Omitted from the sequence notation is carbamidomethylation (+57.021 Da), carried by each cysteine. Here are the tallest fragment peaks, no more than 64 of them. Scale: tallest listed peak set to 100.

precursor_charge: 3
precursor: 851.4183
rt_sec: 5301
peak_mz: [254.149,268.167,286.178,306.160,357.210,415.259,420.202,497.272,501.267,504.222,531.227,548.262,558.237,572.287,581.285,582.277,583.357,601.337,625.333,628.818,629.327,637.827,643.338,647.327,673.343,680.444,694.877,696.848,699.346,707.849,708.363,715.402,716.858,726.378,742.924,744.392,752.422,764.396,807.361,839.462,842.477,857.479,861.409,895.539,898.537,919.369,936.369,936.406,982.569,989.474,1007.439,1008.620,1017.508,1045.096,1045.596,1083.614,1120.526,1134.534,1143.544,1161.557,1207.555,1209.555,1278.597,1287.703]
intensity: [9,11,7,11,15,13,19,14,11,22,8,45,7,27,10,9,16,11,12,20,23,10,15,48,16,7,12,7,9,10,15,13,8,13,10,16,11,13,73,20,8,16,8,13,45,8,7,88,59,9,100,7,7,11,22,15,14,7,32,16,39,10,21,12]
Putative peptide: ATIAGTQTLCGSIASLAECVQNMR
How sure: 0.99
Modifications: only the fixed ones | Elemental formula: C103H178N32O37S3 | Monoisotopic mass: 2551.2193 Da | Precursor mass error: +5.4 ppm | Backbone bonds with an ion: 17 of 23 | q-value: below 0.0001
Peak identities:
268.167	b3-H2O
286.178	b3
306.160	y2
357.210	b4
420.202	y3
497.272	b6-H2O
504.222	y8++
531.227	y4-NH3
548.262	y4
625.333	b7-H2O
643.338	b7
647.327	y5
726.378	b8-H2O
744.392	b8
807.361	y6
839.462	b9-H2O
857.479	b9
919.369	y7-NH3
936.406	y7
1007.439	y8
1017.508	b10
1120.526	y9
1143.544	b12-H2O
1161.557	b12
1207.555	y10
1278.597	y11

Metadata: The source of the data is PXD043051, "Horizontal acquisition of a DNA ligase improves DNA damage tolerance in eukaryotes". Source organism: Adineta vaga. Experimental condition: material: whole animal soluble protein extract. Digest: trypsin. Mass spectrometer used: timsTOF Pro.